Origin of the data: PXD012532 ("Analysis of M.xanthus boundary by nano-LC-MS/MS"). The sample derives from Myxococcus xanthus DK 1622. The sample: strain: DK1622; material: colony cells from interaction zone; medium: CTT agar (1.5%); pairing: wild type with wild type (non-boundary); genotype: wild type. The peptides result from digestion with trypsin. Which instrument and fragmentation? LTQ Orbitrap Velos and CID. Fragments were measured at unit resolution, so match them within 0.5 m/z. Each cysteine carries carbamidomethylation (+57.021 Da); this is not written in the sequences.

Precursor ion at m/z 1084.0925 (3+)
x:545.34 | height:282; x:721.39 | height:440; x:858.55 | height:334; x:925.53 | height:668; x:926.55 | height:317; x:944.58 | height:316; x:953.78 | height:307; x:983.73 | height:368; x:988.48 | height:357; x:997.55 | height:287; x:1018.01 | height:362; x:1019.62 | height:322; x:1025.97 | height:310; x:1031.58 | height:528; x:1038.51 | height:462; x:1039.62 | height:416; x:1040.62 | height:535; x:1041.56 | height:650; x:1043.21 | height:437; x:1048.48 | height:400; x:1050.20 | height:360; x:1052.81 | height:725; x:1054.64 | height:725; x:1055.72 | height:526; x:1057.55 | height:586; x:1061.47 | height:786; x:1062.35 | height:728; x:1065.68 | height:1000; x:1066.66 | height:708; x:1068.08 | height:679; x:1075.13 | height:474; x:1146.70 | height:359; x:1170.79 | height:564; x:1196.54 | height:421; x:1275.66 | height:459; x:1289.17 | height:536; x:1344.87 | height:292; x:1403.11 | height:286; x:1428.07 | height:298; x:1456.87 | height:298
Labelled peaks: y9 = 1054.64; y18^2 = 1052.81; y8 = 925.53; y9+i = 1055.72; b11 = 1275.66; y6 = 721.39; b10 = 1146.70; y17^2 = 988.48; b8 = 858.55; y8+i = 926.55; y23-18^2 = 1344.87; y24^2 = 1403.11; b5 = 545.34
ID: GEVCVQGQCQECATDAN(deam)CQEGFTCQANK (prob. 0.35) or GEVCVQGQCQECATDANCQEGFTCQANK picked at isotope +1 (prob. 0.20) or GEVCVQGQCQECATDANCQ(deam)EGFTCQANK (prob. 0.20) or something unlisted (prob. 0.25)